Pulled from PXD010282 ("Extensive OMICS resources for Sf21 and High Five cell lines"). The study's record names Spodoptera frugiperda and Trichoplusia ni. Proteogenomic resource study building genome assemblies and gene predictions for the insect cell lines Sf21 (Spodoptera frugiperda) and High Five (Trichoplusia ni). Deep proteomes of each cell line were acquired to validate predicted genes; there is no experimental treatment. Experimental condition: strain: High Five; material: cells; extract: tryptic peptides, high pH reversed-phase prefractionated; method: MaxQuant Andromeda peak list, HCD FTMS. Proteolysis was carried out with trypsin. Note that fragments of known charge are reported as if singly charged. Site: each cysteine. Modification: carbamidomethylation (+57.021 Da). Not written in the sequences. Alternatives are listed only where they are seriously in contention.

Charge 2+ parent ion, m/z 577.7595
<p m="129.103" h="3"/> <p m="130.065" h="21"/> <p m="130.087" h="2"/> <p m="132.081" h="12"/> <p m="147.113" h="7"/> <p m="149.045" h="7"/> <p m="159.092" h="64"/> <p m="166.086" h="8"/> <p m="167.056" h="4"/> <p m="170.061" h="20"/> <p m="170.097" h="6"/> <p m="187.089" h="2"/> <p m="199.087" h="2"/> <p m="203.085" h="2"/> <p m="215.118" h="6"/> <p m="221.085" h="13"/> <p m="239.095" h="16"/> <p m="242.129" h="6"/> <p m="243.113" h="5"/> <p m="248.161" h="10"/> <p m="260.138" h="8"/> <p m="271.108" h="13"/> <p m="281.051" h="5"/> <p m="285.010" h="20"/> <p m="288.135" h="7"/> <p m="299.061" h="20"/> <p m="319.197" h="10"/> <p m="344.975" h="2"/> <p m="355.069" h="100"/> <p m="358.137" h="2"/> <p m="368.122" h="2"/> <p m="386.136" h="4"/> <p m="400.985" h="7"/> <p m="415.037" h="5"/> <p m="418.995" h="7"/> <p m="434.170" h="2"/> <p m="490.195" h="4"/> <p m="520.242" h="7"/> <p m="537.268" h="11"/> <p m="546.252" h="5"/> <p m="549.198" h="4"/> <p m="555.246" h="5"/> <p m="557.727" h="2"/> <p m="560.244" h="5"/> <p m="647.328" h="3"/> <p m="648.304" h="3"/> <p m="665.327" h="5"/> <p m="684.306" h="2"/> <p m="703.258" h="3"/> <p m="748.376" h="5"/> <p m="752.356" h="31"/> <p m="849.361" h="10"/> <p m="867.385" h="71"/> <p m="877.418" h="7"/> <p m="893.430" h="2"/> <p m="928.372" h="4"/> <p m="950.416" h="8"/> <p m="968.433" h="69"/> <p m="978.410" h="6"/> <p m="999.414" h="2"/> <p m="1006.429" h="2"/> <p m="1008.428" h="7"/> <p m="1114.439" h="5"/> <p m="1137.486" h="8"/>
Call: WTDSQW[Dioxidation]ATK
Est. probability: 0.90
Chemical formula: C51H71N13O18; Calculated monoisotopic mass: 1153.5040 Da; Cleavages seen: 8 of 8; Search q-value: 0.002; Source protein: Large ribosomal subunit protein eL14 (LOC113496656, A0A7E5VUD1); Measured neutral mass: 1153.504 Da
Ion assignments: 147.113 -> y1 +K, 248.161 -> y2 +T, 319.197 -> y3 +A, 537.268 -> y4 +W[Dioxidation], 665.327 -> y5 +Q, 752.356 -> y6 +S, 867.385 -> y7 +D, 968.433 -> y8 +T, 288.135 -> b2 +WT, 490.195 -> b4 +DS, 129.103 -> y1-H2O, 130.087 -> y1-NH3, 520.242 -> y4-NH3, 648.304 -> y5-NH3, 950.416 -> y8-H2O, 260.138 -> a2, 434.170 -> int. SQW[Dioxidation], 549.198 -> int. DSQW[Dioxidation], 159.092 -> immonium W